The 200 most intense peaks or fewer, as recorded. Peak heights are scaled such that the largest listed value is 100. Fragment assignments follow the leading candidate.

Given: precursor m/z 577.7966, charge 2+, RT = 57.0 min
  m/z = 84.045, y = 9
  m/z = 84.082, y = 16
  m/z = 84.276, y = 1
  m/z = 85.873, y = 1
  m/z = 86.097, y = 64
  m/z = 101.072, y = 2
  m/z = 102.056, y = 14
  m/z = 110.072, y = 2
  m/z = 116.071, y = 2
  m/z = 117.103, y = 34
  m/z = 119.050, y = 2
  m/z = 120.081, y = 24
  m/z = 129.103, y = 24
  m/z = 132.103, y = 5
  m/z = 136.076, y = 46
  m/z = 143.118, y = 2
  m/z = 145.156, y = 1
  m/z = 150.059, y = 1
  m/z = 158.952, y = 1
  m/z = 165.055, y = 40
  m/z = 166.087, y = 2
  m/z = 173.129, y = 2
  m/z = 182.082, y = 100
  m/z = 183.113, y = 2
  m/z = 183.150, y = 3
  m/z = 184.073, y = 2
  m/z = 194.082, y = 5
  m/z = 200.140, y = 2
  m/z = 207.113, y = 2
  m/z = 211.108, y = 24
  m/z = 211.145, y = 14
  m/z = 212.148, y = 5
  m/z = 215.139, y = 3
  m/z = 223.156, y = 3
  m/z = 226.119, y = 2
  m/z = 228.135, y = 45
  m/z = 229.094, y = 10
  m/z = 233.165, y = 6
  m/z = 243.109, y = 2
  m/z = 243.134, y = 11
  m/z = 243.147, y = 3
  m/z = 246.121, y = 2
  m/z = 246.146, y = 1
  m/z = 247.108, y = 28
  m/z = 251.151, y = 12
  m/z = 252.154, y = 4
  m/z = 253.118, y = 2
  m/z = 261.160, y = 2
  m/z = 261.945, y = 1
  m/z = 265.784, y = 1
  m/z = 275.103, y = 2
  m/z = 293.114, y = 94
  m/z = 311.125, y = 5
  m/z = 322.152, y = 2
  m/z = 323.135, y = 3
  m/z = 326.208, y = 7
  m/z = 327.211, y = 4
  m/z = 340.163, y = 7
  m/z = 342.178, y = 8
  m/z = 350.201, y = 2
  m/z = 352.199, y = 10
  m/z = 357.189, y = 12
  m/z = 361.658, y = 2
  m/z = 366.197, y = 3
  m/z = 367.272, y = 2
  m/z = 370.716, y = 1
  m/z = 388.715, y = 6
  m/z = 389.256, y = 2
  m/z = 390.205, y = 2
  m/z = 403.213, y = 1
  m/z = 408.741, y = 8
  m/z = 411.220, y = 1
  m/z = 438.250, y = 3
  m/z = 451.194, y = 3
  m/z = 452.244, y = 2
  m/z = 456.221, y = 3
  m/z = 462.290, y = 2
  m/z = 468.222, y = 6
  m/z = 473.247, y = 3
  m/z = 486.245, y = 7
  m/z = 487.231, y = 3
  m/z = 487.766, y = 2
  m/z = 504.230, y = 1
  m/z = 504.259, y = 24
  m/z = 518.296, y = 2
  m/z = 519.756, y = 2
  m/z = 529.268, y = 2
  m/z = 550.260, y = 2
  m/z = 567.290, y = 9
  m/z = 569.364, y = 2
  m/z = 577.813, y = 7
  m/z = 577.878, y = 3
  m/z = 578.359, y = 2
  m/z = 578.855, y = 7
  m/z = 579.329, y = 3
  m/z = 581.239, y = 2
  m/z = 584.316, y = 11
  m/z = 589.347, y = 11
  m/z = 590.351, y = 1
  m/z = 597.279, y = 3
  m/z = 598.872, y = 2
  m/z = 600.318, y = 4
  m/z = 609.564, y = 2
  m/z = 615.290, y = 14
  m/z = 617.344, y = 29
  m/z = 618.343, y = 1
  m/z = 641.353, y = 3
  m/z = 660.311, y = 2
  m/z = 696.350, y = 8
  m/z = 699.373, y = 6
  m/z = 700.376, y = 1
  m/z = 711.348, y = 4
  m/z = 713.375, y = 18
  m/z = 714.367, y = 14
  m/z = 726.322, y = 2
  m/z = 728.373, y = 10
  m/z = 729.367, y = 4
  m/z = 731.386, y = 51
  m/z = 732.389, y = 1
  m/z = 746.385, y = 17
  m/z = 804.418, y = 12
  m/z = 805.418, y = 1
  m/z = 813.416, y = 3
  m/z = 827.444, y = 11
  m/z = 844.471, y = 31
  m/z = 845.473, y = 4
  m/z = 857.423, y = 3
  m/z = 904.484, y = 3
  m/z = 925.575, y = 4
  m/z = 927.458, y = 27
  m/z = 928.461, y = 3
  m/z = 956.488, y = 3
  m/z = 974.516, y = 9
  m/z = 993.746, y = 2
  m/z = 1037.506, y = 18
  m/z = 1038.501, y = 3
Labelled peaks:
182.082	y1
311.125	y2
699.373	y5
813.416	y6
927.458	y7
228.135	b2
342.178	b3
456.221	b4
584.316	b5
731.386	b6
366.197	b6++
844.471	b7
293.114	y2-H2O
1037.506	y8-H2O
211.108	b2-NH3
567.290	b5-NH3
713.375	b6-H2O
357.189	b6-H2O++
827.444	b7-NH3
956.488	b8-NH3
200.140	a2
215.139	int(IE-CO)
229.094	int(NN)
233.165	int(FI-CO)
243.109	int(QN)
243.134	int(IE)
243.147	int(NK)
261.160	int(FI)
389.256	int(KFI)
390.205	int(FIE)
504.259	int(NNKF)
518.296	int(KFIE)
84.045	imm. E-H2O
84.082	imm. K-NH3
86.097	imm. L/I
101.072	imm. Q
102.056	imm. E
120.081	imm. F
136.076	imm. Y
700.376	y5 iso1
732.389	b6 iso1
845.473	b7 iso1
928.461	y7 iso1
1038.501	y8-H2O iso1
Best hit: VQNNKFIEY
Chance of being right: 0.99
Elemental formula: C53H79N13O16
Calculated mass: 1153.5768 Da
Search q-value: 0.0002
Taxon: Homo sapiens
Precursor neutral mass: 1153.579 Da

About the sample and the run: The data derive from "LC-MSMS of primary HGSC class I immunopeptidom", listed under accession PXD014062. The sample derives from Homo sapiens. Tumor homogenized in CHAPS lysis buffer; MHC class I peptides immunoprecipitated with W6/32 antibody beads, dried; nano-LC C18 56-min gradient on Q Exactive HF, data-dependent top-20 MS/MS. No protease digestion was performed before the peptides were measured. Measurements were performed with Q Exactive HF as the instrument.